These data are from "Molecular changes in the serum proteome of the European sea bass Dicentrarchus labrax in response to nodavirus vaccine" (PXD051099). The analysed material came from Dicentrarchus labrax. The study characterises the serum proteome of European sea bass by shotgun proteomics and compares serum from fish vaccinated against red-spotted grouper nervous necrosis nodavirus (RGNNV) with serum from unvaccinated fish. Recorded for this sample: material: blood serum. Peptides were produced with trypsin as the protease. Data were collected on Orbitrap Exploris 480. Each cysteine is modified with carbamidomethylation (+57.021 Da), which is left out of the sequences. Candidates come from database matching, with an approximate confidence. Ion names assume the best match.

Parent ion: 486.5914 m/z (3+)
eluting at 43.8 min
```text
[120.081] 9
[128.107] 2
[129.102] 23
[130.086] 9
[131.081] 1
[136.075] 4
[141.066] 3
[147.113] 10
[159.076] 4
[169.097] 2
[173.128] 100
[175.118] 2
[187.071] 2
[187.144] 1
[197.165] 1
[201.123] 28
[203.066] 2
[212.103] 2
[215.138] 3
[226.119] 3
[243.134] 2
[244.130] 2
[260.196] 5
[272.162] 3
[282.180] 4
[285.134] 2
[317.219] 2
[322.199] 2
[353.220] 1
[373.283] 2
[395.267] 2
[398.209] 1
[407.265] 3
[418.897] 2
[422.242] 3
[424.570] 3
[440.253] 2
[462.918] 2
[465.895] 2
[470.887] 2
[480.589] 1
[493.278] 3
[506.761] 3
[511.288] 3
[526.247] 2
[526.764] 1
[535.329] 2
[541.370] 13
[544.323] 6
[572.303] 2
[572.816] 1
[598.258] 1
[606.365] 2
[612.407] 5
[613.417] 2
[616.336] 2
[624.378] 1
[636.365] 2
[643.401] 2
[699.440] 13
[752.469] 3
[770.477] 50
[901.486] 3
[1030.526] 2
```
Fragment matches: y1 +K = 147.113; y2 +L = 260.196; y3 +F = 407.265; y4 +H = 544.323; y5 +V = 643.401; y5^2+ = 322.199; y7 +EE = 901.486; y8 +E = 1030.526; y9^2+ +L = 572.303; y10^3+ +K = 424.570; b2 +AD = 187.071; b9^2+ = 526.247; y1-H2O = 129.102; y1-NH3 = 130.086; y8-H2O^2+ = 506.761; a2 = 159.076; parent-H2O^3+ = 480.589; imm. F = 120.081
Hits:
1. ADKLEEEVHFLK (secure)
Formula: C66H104N16O21; Calculated monoisotopic mass: 1456.7562 Da; Matched intensity: 24%; Cleavage: one end was not made by the enzyme